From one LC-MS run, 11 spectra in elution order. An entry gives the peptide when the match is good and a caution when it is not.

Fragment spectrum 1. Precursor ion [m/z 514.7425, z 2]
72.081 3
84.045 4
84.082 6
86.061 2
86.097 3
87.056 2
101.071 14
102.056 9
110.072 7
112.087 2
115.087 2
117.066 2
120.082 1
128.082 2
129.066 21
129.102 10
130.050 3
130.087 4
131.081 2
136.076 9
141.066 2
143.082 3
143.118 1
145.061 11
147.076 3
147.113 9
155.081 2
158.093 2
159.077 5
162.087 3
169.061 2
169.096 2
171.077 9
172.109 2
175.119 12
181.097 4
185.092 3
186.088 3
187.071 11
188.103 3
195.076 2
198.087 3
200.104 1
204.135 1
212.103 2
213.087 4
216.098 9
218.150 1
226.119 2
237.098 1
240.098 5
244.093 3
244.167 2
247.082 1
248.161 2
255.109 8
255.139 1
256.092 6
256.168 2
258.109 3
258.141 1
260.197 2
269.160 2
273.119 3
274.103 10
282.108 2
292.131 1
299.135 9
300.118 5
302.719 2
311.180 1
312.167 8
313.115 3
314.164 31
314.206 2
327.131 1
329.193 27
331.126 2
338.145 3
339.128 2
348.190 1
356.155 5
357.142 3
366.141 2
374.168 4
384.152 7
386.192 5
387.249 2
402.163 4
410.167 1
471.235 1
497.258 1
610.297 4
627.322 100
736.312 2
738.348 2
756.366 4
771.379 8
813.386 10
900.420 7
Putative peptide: GASGEP[Oxidation]GQPGR
Est. probability: 0.70
Peak labels: y1 175.119 | y3 329.193 | y6 627.322 | y6++ 314.164 | y7 756.366 | y8 813.386 | y9 900.420 | b2 129.066 | b3 216.098 | b4 273.119 | b5 402.163 | y1-NH3 158.093 | y3-NH3 312.167 | y6-NH3 610.297 | y7-H2O 738.348 | b3-H2O 198.087 | b4-H2O 255.109 | b5-H2O 384.152 | a2 101.071 | a3 188.103 | a5 374.168 | internal-SG-CO 117.066 | internal-AS-CO 131.081 | internal-AS-H2O 141.066 | internal-P[Oxidation]G-CO 143.082 | internal-SG 145.061 | internal-PG 155.081 | internal-AS 159.077 | internal-GE-H2O 169.061 | internal-P[Oxidation]G 171.077 | internal-GQ 186.088 | internal-GE 187.071 | internal-QP 226.119 | internal-SGE-H2O 256.092 | internal-SGE 274.103 | internal-GEP[Oxidation]-H2O 282.108 | internal-P[Oxidation]GQ 299.135 | internal-GEP[Oxidation] 300.118 | internal-GEP[Oxidation]G 357.142 | imm E-H2O 84.045 | imm E 102.056 | imm R-NH3 112.087

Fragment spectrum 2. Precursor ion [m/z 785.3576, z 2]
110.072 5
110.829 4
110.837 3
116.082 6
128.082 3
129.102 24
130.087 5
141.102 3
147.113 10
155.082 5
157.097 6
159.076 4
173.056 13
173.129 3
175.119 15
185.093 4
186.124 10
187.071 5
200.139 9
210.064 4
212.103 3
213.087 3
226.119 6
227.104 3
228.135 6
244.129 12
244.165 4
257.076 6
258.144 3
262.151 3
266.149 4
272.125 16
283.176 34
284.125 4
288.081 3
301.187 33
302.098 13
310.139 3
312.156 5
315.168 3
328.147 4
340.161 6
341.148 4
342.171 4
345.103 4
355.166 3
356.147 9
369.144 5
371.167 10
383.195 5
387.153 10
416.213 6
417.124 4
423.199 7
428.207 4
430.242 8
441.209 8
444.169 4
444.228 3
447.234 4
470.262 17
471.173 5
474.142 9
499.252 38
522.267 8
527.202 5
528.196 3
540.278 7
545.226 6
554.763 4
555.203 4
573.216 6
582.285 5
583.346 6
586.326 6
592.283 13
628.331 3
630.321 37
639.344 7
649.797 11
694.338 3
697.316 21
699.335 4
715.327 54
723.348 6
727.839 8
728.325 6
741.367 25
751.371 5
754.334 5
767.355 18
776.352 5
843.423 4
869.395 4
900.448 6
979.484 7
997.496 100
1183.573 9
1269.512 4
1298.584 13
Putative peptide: DGVDGEPGKP[Oxidation]GEDGPK
Est. probability: 0.70
Peak labels: y1 147.113 | y2 244.165 | y3 301.187 | y4 416.213 | y7 715.327 | y8 843.423 | y9 900.448 | y10 997.496 | y10++ 499.252 | y12 1183.573 | y12++ 592.283 | y13 1298.584 | y13++ 649.797 | y14++ 699.335 | y15++ 727.839 | b2 173.056 | b3 272.125 | b4 387.153 | b5 444.169 | b6 573.216 | b13 1269.512 | y1-H2O 129.102 | y1-NH3 130.087 | y3-H2O 283.176 | y7-H2O 697.316 | y10-H2O 979.484 | y11-H2O++ 554.763 | b4-H2O 369.144 | b6-H2O 555.203 | a3 244.129 | precursor-H2O++ 776.352 | internal-PG 155.082 | internal-GV 157.097 | internal-GE-CO 159.076 | internal-GK 186.124 | internal-GE 187.071 | internal-EP 227.104 | internal-GEP 284.125 | internal-DGE 302.098 | internal-GEPG 341.148 | internal-PGKP[Oxidation]GE 582.285

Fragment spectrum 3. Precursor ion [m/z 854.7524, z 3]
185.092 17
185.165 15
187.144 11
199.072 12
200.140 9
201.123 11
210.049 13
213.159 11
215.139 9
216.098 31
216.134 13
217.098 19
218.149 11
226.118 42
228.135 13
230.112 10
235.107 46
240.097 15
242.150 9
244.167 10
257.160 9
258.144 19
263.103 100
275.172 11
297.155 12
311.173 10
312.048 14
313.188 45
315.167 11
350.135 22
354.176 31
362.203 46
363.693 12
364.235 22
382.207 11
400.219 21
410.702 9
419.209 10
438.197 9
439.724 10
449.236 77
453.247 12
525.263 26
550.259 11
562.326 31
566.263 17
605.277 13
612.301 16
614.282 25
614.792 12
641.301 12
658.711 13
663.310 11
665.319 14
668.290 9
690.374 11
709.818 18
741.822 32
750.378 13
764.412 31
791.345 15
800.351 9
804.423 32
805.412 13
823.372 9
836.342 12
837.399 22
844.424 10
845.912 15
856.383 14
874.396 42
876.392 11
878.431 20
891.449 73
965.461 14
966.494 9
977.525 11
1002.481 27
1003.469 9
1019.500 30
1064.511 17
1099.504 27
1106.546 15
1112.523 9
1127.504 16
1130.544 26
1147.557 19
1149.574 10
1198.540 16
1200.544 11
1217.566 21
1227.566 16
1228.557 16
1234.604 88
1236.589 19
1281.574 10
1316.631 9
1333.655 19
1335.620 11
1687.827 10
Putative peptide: FDSPSKPDPQQVSQQSNQLSSQK via the M+2 peak
Est. probability: 0.99
Peak labels: y2 275.172 | y3 362.203 | y4 449.236 | y5 562.326 | y6 690.374 | y7 804.423 | y8 891.449 | y9 1019.500 | y10 1147.557 | y11 1234.604 | y12 1333.655 | y21++ 1149.574 | b2 263.103 | b3 350.135 | b8 874.396 | b10 1099.504 | b10++ 550.259 | b11 1227.566 | b11++ 614.282 | y2-H2O 257.160 | y2-NH3 258.144 | y9-NH3 1002.481 | y10-NH3 1130.544 | y11-NH3 1217.566 | y12-NH3 1316.631 | b8-H2O 856.383 | b11-H2O++ 605.277 | a2 235.107 | internal-SP 185.092 | internal-QV-CO 200.140 | internal-LS 201.123 | internal-SQ 216.098 | internal-SK 216.134 | internal-PQ 226.118 | internal-QV 228.135 | internal-QL 242.150 | internal-QVS-H2O 297.155 | internal-PSK 313.188 | internal-QVS 315.167 | internal-PQQ 354.176 | internal-SPSK 400.219 | internal-PDPQ 438.197 | internal-PQQV 453.247 | internal-PSKPD 525.263

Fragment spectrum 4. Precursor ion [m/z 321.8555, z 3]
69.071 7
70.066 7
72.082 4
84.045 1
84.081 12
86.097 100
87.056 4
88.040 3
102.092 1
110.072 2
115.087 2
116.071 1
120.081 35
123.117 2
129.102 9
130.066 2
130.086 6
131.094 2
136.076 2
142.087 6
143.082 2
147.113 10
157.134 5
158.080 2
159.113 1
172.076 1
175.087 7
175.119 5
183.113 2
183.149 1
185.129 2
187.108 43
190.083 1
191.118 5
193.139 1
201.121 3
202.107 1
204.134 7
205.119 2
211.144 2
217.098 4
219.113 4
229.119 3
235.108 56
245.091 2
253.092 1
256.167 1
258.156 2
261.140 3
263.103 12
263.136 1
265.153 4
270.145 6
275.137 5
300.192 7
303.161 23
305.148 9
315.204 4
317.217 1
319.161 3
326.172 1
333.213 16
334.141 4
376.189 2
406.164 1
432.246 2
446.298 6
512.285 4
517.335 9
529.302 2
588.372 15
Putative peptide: IDFAALK[Carboxymethyl]K
Est. probability: 0.75
Peak labels: y1 147.113 | y2 333.213 | y3 446.298 | y4 517.335 | y5 588.372 | b2 229.119 | b3 376.189 | y1-H2O 129.102 | y1-NH3 130.086 | y2-H2O 315.204 | a2 201.121 | internal-AAL 256.167 | internal-DFA 334.141 | imm K-NH3 84.081 | imm L/I 86.097 | imm D 88.040 | imm F 120.081

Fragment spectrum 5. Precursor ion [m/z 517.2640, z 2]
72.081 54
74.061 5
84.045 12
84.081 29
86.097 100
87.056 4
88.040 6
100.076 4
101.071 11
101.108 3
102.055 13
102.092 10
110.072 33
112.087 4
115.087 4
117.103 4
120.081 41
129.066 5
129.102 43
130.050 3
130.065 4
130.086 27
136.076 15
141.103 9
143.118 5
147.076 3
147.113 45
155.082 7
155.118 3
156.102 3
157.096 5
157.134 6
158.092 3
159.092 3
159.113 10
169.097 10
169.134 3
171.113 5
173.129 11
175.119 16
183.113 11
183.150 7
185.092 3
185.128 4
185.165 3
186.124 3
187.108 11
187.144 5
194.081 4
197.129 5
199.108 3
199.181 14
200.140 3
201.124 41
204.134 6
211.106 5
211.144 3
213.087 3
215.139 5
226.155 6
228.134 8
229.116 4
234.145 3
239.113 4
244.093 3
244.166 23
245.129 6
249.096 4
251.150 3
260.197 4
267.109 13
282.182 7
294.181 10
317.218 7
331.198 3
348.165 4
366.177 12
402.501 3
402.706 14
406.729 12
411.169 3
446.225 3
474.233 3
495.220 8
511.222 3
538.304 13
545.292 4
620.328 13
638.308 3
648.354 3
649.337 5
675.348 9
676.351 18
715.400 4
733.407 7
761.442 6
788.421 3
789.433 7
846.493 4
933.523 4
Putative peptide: DIHEPFFK via the M+1 peak
Est. probability: 0.95
Peak labels: y1 147.113 | y2 294.181 | y4 538.304 | y6++ 402.706 | b2 229.116 | b3 366.177 | b4 495.220 | y1-H2O 129.102 | y1-NH3 130.086 | y5-H2O 649.337 | b2-H2O 211.106 | b3-H2O 348.165 | a1 88.040 | a2 201.124 | imm E-H2O 84.045 | imm K-NH3 84.081 | imm L/I 86.097 | imm K 101.108 | imm E 102.055 | imm H 110.072 | imm F 120.081

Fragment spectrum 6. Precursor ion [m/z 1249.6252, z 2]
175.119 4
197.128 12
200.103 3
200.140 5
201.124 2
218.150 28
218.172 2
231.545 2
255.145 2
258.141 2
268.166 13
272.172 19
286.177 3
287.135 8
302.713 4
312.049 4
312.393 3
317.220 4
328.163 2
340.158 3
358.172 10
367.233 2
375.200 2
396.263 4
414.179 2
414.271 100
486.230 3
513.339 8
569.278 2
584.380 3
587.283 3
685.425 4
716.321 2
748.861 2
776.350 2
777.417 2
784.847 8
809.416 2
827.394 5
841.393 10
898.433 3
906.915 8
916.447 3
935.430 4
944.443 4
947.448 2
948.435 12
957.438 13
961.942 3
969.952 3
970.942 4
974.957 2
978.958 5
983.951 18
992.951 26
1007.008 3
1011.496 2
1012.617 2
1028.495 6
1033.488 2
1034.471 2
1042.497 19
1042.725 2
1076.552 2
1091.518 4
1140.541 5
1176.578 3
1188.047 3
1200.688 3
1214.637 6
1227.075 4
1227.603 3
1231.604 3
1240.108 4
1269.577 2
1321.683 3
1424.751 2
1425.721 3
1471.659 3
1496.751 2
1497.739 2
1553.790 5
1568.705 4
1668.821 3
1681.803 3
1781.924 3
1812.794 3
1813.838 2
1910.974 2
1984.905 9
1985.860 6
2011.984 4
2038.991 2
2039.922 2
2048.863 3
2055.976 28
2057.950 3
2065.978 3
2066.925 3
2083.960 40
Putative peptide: SAQAQTELDESHRDIMTAVPVAK via the M+1 peak
Est. probability: 0.99
Peak labels: y2 218.150 | y3 317.220 | y4 414.271 | y5 513.339 | y6 584.380 | y7 685.425 | y11 1200.688 | y13 1424.751 | y14 1553.790 | y14++ 777.417 | y15 1668.821 | y16 1781.924 | y17 1910.974 | y18 2011.984 | b3 287.135 | b4 358.172 | b5 486.230 | b6 587.283 | b7 716.321 | b9 944.443 | b14 1568.705 | b14++ 784.847 | b15 1681.803 | b15++ 841.393 | b16 1812.794 | b16++ 906.915 | b17++ 957.438 | b18 1984.905 | b18++ 992.951 | b19 2083.960 | b19++ 1042.497 | b21++ 1140.541 | y2-H2O 200.140 | y2-NH3 201.124 | y4-H2O 396.263 | b4-H2O 340.158 | b6-H2O 569.278 | b14-NH3++ 776.350 | b17-H2O++ 948.435 | b18-H2O++ 983.951 | b19-H2O 2065.978 | b19-NH3 2066.925 | b19-H2O++ 1033.488 | a19 2055.976 | precursor-H2O++ 1240.108 | internal-VP 197.128 | internal-AQ 200.103 | internal-AVP 268.166 | internal-QAQ 328.163 | internal-AVPV 367.233

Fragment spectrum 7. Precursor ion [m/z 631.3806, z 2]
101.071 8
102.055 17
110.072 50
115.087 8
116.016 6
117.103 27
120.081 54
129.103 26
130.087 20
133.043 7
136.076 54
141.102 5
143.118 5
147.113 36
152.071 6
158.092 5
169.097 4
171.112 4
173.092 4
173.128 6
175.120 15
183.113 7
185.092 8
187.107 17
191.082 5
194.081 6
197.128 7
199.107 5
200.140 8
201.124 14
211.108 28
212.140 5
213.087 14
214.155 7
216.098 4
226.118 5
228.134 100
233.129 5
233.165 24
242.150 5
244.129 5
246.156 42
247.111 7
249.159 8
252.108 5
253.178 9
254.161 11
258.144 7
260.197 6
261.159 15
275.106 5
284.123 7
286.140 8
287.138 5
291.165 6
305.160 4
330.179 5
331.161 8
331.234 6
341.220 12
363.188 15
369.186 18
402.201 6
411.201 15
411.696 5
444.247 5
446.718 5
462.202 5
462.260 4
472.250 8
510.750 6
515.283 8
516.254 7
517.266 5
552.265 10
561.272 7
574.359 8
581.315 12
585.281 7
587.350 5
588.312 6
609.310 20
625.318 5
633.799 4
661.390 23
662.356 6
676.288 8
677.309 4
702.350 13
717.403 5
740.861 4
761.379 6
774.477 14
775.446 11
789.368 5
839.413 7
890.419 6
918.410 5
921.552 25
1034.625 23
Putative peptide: VQIFLSGK[Carboxymethyl]ALK
Est. probability: 0.75
Peak labels: y1 147.113 | y2 260.197 | y3 331.234 | y5 574.359 | y6 661.390 | y7 774.477 | y8 921.552 | y9 1034.625 | b2 228.134 | b3 341.220 | y1-H2O 129.103 | y1-NH3 130.087 | b2-NH3 211.108 | a2 200.140 | internal-LSG 258.144 | internal-SGK[Carboxymethyl] 331.161 | internal-SGK[Carboxymethyl]A 402.201 | internal-LSGK[Carboxymethyl] 444.247 | imm Q 101.071 | imm F 120.081

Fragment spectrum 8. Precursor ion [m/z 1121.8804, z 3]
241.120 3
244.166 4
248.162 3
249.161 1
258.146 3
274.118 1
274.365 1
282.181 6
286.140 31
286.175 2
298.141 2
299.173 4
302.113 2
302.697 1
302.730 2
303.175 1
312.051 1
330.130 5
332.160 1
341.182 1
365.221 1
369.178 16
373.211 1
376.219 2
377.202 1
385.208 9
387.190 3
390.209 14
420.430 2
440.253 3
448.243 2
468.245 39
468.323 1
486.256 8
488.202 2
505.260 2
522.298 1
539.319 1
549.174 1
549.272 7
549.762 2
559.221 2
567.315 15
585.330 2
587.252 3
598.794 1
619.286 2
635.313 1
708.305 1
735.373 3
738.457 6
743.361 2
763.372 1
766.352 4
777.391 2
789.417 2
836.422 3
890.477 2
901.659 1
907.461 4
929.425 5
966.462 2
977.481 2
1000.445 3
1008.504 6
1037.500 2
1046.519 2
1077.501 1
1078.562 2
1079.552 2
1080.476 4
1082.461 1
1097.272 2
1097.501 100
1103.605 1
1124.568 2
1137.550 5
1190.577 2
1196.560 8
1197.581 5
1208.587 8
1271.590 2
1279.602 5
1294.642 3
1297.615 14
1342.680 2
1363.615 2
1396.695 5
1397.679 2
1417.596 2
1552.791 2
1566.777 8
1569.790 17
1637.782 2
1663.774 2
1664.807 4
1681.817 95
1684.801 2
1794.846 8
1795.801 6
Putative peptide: unidentified

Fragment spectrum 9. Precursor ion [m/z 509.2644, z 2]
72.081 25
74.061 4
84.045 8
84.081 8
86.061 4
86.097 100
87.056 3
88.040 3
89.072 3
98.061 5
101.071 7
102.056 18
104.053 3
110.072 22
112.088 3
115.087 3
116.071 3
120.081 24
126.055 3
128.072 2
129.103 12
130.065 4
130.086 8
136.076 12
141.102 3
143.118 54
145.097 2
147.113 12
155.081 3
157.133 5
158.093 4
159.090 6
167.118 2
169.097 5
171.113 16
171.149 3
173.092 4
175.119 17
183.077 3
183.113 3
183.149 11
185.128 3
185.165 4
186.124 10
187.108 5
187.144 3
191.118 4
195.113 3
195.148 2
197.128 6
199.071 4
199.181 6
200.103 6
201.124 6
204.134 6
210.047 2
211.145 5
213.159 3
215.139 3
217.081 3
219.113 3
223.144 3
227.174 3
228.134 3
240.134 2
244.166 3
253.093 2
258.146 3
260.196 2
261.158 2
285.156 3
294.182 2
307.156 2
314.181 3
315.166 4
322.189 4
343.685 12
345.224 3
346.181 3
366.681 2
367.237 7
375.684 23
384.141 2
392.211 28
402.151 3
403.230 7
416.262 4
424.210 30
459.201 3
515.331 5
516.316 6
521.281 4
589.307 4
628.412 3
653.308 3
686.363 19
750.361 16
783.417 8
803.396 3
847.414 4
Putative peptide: GLPPLW[Dioxidation]M[Oxidation]R
Est. probability: 0.85
Peak labels: y1 175.119 | y4 653.308 | y5 750.361 | y5++ 375.684 | y6 847.414 | y6++ 424.210 | b2 171.113 | y1-NH3 158.093 | y4-CH4SO 589.307 | y5-CH4SO 686.363 | y5-CH4SO++ 343.685 | y6-CH4SO 783.417 | y6-CH4SO++ 392.211 | a2 143.118 | imm L/I 86.097 | imm M 104.053 | imm R-NH3 112.088 | imm W 159.090

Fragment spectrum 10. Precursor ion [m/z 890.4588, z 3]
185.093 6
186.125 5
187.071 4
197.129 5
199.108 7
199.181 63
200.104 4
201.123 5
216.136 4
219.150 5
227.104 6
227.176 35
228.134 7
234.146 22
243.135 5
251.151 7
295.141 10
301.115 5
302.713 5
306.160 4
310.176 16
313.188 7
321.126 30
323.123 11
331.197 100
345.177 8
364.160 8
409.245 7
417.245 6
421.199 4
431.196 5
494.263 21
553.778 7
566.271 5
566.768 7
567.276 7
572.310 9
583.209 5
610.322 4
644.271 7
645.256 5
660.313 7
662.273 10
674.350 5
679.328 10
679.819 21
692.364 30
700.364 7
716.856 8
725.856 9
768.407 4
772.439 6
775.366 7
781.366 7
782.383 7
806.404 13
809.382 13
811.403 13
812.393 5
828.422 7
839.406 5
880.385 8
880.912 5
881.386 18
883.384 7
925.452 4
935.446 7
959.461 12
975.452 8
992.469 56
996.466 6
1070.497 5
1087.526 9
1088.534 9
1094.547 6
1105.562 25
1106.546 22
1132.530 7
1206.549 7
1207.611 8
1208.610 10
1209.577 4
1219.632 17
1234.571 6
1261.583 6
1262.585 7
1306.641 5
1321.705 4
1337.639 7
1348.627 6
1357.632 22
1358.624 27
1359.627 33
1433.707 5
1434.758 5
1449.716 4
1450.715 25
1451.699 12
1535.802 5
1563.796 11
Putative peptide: LLENDSHPSLLSSGLLGENPTYPSK via the M+1 peak
Est. probability: 0.99
Peak labels: y2 234.146 | y3 331.197 | y4 494.263 | y6 692.364 | y7 806.404 | y8 935.446 | y9 992.469 | y10 1105.562 | y14 1449.716 | b2 227.176 | b7 809.382 | b10 1106.546 | b10++ 553.778 | b11 1219.632 | b11++ 610.322 | b12 1306.641 | b14 1450.715 | b14++ 725.856 | b15 1563.796 | y2-H2O 216.136 | y3-H2O 313.188 | y6-H2O 674.350 | y10-H2O 1087.526 | b5-H2O 567.276 | b9-H2O 975.452 | b10-H2O 1088.534 | b14-NH3 1433.707 | b14-H2O++ 716.856 | b23-NH3++ 1209.577 | a2 199.181 | a15 1535.802 | internal-PS 185.093 | internal-GE 187.071 | internal-PT 199.108 | internal-SL 201.123 | internal-LE 243.135 | internal-GEN 301.115 | internal-LSSG 345.177

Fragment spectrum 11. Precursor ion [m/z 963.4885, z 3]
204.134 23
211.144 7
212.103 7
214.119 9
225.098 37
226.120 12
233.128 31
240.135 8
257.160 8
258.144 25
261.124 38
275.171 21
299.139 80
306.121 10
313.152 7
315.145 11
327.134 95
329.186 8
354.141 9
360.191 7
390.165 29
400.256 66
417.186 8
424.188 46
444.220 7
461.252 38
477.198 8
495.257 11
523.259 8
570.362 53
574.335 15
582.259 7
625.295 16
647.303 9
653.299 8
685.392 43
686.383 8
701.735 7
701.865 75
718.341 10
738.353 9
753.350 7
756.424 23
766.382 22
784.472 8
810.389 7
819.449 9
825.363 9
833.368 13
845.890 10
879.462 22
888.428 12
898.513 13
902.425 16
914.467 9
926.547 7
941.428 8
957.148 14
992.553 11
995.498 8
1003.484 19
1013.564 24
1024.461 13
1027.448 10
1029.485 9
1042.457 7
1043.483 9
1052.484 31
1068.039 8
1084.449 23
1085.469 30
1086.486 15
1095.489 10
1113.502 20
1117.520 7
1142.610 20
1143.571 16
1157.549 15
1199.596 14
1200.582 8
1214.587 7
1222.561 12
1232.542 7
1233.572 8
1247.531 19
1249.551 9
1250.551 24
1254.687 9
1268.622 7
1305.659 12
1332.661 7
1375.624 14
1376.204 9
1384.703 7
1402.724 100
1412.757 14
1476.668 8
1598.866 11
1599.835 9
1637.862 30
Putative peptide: HSETGLQGMTAHPQSAGIWGGPLLWQK via the M+1 peak
Est. probability: 0.99
Peak labels: y2 275.171 | y3 461.252 | y4 574.335 | y6 784.472 | y8 898.513 | y11 1254.687 | y13 1412.757 | y15 1637.862 | y15++ 819.449 | y20++ 1068.039 | b2 225.098 | b3 354.141 | b6 625.295 | b6++ 313.152 | b7 753.350 | b8 810.389 | b9 941.428 | b10 1042.457 | b11 1113.502 | b12 1250.551 | b17++ 845.890 | b18++ 902.425 | b21++ 1052.484 | b23++ 1157.549 | y2-H2O 257.160 | y2-NH3 258.144 | y3-NH3 444.220 | y16-NH3++ 879.462 | b10-H2O 1024.461 | b11-H2O 1095.489 | b12-H2O 1232.542 | b21-H2O++ 1043.483 | a12 1222.561 | precursor-H2O+++ 957.148 | internal-GGP 212.103

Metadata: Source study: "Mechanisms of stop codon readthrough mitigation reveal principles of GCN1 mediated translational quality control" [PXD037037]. Species in the dataset: Caenorhabditis elegans and Homo sapiens. Digested with trypsin. These are HCD spectra acquired on Q Exactive HF.